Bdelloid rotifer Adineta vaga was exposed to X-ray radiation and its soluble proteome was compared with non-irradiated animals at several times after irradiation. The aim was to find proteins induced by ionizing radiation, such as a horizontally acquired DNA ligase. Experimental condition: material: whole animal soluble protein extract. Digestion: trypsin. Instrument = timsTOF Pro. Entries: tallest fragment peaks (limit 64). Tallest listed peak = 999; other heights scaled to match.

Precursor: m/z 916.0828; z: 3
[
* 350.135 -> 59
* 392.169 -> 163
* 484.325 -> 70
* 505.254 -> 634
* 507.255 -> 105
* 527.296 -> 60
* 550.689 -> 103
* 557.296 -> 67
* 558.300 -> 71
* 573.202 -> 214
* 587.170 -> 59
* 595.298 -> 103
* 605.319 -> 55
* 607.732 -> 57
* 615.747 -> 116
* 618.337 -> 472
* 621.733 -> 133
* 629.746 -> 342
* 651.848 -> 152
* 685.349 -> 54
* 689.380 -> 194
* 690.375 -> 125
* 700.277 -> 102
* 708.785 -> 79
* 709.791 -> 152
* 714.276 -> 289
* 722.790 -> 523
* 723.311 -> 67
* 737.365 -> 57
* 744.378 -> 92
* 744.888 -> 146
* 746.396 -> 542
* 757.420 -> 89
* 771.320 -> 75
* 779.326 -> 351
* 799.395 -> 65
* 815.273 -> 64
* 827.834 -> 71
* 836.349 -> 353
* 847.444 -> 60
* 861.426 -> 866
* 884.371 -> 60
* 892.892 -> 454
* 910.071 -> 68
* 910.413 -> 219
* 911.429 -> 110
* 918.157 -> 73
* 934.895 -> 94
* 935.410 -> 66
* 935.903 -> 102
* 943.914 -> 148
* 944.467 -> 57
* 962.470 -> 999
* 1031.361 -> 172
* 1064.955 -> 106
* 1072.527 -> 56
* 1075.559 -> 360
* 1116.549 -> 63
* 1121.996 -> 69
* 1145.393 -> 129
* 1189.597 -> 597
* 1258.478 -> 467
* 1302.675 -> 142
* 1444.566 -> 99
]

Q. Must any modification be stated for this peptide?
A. Yes, it carries carbamidomethylation on C1, deamidation on Q2, carbamidomethylation on C4 and carbamidomethylation on C21.

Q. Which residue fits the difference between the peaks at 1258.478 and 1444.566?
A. The two peaks differ by 186.088; this matches tryptophan (W), residue mass 186.079.

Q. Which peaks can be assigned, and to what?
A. 962.470 -> y9 | 861.426 -> y8 | 505.254 -> y4 | 1189.597 -> y11 | 746.396 -> y7 | 722.790 -> b11^2 | 618.337 -> y5 | 1258.478 -> b10 | 892.892 -> b14^2 | 1075.559 -> y10 | 836.349 -> b13^2 | 779.326 -> b12^2 | 629.746 -> b10^2 | 714.276 -> b11-NH3^2 | 910.413 -> parent-NH3^3 | 573.202 -> b9^2 | 689.380 -> y6 | 1031.361 -> b8 | 392.169 -> y3 | 651.848 -> y12^2 | 744.888 -> y13^2 | 1302.675 -> y12 | 1145.393 -> b9 | 1064.955 -> b18^2 | 595.298 -> y11^2 | 1444.566 -> b11 | 934.895 -> b15-NH3^2 | 827.834 -> b13-NH3^2 | 910.071 -> parent-H2O^3 | 815.273 -> b6 | 527.296 -> NLWL internal | 884.371 -> b14-NH3^2 | 587.170 -> b4 | 944.467 -> y9-H2O

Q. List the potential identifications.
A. C[Carbamidomethyl]Q[Deamidated]HC[Carbamidomethyl]DLTDNLWLNLTDGAILC[Carbamidomethyl]GR - strong, 95%

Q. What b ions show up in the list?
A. b4, b6, b8, b9, b10, b11, b12, b13, b14 and b18.

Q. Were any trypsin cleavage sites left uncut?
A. No, none.

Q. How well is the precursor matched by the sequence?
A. Error in ppm: -1.6 (calculated m/z 916.0842).

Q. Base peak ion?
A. Peak at m/z 962.470, assigned y9: the last 9 residues (TDGAILCGR), charge 1+.